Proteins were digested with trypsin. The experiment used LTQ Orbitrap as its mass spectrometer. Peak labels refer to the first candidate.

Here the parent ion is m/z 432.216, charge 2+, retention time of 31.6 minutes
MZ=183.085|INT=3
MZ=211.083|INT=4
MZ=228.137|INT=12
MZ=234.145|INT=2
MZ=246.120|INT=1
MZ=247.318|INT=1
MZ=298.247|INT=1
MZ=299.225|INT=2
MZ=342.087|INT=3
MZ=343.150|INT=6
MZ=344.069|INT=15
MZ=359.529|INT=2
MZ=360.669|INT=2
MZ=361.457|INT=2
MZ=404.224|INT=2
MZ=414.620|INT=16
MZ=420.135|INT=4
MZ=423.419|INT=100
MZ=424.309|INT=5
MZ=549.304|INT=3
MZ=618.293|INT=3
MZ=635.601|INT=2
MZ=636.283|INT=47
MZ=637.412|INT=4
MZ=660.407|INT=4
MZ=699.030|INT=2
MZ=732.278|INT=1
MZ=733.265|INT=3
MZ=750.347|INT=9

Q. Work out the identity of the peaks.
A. 228.137 (b2); 234.145 (y2); 618.293 (y5-18); 636.283 (y5); 750.347 (y6)

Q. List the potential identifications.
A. LNSEWSK (prob. 0.98)

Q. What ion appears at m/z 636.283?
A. Assignment for m/z 636.283: y5, i.e. the last 5 residues (SEWSK), charge 1+.

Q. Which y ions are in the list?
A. y2, y5 and y6.